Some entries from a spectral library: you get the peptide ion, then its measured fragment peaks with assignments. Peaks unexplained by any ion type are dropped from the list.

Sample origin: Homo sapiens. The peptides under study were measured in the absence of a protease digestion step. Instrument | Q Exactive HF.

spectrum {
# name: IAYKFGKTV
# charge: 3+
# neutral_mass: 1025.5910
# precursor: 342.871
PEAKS
72.081 = 11 = immonium V
84.081 = 17 = immonium K-17
86.097 = 100 = immonium L/I
118.087 = 4 = y1
136.076 = 36 = immonium Y
157.134 = 6 = a2
185.129 = 4 = b2
219.134 = 8 = y2
333.192 = 7 = internal KFG
404.250 = 6 = y4
421.742 = 6 = y7^2+
434.240 = 6 = internal FGKT
461.286 = 7 = internal KFGK
510.270 = 4 = internal AYKF
551.318 = 15 = y5
679.414 = 25 = y6
913.513 = 11 = y8
}
Match probability: 0.99